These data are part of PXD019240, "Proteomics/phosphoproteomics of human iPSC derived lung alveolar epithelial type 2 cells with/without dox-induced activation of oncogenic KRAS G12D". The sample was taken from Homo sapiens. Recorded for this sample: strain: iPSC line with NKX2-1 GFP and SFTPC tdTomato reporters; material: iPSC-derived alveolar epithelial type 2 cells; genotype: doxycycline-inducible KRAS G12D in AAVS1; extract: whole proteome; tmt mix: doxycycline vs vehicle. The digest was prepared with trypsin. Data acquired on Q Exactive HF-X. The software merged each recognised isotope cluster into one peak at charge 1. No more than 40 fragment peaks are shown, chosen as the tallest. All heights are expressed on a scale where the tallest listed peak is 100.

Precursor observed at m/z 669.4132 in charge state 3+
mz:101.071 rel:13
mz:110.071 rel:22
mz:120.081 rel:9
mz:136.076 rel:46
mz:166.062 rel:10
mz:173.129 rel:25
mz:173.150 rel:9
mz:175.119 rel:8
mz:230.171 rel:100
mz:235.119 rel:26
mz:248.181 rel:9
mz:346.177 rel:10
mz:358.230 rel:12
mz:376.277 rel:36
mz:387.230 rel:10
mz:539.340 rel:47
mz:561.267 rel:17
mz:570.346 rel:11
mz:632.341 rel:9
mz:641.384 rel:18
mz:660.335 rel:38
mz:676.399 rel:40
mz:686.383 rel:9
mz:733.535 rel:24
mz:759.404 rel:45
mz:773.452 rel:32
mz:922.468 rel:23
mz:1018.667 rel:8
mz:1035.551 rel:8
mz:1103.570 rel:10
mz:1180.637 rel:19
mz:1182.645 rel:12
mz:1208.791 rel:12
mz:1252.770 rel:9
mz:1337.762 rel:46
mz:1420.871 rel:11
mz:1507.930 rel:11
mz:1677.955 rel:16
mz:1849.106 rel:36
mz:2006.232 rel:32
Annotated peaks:
m/z 230.17: intact tag
m/z 136.08: immonium Y
m/z 376.28: y1
m/z 2006.23: precursor
m/z 733.54: y2
m/z 641.38: b5
m/z 570.35: b4
m/z 1507.93: y10
m/z 1252.77: y7
m/z 1018.67: y5
Call: [TMT6plex]-PTAAAIAYGLDK[TMT6plex]K[TMT6plex]
ID confidence: 99%
Modified residues: a TMT 6/10/11-plex tag on the N-terminus, a TMT 6/10/11-plex tag on K12 and a TMT 6/10/11-plex tag on K13; Molecular formula: C84[13C]12H159N18[15N]3O24; Share of listed intensity explained: 33%; Backbone bonds with an ion: 7 of 12; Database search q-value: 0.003; Neutral mass: 2005.218 Da; Termini: one end was not made by the enzyme; Order taken from the database: P1-A3, A7-Y8, G9-D11